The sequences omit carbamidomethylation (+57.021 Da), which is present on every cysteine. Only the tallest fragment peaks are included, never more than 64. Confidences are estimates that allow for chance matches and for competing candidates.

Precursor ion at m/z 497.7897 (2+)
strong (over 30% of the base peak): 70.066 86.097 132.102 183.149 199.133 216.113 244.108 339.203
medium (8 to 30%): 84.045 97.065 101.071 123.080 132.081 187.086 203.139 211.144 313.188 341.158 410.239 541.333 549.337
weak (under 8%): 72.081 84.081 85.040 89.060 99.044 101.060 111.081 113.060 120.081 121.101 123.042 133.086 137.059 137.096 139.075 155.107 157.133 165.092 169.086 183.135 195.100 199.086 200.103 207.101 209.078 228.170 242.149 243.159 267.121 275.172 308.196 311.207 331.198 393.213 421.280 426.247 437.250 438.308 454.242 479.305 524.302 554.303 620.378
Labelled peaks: 132.102 [y1], 203.139 [y2], 331.198 [y3], 541.333 [y5], 244.108 [b2], 341.158 [b3], 454.242 [b4], 313.188 [y3-H2O], 524.302 [y5-NH3], 216.113 [a2], 426.247 [a4], 308.196 [internal PIP], 339.203 [internal PLQ], 410.239 [internal PLQA], 421.280 [internal PIPL], 549.337 [internal PIPLQ], 620.378 [internal PIPLQA], 70.066 [Imm-P], 84.045 [Imm-Q-NH3], 86.097 [Imm-L/I], 101.071 [Imm-Q]
Potential peptides:
- GWPIPLQAL	firm, 98%
Mods: none | Molecular formula: C49H75N11O11 | Calculated mass: 993.5648 Da | Mass error: +0.1 ppm | Matched intensity: 54% | Cleavages seen: 6 of 8 | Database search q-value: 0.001 | Protein: Ankyrin repeat and SAM domain-containing protein 3 (Anks3, Q9CZK6) | Protein positions: 606-614 | Organism: Mus musculus | Observed mass: 993.565 Da | Termini: one end was not made by the enzyme | Residues whose order the peaks leave open: G1-W2, P5-L6

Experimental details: Sample from Mus musculus. The sample: strain: Pkd1 flox/flox; Pax8rtTA; TetOCre; material: primary kidney cell culture; extract: anti-Anks3 immunoprecipitate, 75 kDa gel band. The enzyme used for digestion was trypsin. MS/MS acquired on Q Exactive Plus.